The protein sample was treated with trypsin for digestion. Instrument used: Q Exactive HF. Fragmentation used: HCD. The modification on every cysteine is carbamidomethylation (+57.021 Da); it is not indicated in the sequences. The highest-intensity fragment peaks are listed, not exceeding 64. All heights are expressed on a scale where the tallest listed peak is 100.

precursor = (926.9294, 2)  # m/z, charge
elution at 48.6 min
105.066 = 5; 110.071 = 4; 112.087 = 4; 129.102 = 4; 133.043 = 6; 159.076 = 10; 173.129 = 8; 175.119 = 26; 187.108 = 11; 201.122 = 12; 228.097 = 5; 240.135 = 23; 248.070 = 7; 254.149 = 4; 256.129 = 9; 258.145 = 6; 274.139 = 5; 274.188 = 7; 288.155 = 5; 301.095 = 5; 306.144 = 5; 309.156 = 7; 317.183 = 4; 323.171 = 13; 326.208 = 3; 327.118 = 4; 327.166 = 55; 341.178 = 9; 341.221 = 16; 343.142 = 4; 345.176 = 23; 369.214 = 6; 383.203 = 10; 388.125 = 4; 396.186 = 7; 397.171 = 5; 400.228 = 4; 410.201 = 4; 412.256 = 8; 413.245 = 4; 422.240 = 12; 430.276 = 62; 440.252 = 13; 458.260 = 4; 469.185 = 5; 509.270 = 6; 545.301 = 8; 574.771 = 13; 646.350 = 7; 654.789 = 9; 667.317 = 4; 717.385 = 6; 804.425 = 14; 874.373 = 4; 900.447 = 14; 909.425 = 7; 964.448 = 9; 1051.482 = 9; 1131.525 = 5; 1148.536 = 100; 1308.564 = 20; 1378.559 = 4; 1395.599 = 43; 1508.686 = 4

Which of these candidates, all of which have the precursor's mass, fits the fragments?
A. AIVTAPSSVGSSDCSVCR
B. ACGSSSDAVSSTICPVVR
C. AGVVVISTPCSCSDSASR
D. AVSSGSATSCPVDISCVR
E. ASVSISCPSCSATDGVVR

Option: E; peptide: ASVSISCPSCSATDGVVR.

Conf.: 99%
Interpreted peaks:
1148.536 → y11
430.276 → y4
327.166 → b4-H2O
1395.599 → y13
175.119 → y1
345.176 → b4
240.135 → b3-H2O
1308.564 → b13
804.425 → y8
574.771 → y11++
440.252 → b5-H2O
201.122 → int(SI)
187.108 → int(SV)
159.076 → b2
1051.482 → y10
654.789 → y12++
964.448 → y9
256.129 → int(SVS-H2O)
173.129 → int(SI-CO)
545.301 → b6
248.070 → int(SC)
274.188 → y2
646.350 → y6
717.385 → y7
133.043 → imm C(cam)
258.145 → b3
274.139 → int(SVS)
288.155 → int(SIS)
1131.525 → y11-NH3
413.245 → y4-NH3
112.087 → imm R-NH3
458.260 → b5
1378.559 → y13-NH3
1508.686 → y14
317.183 → a4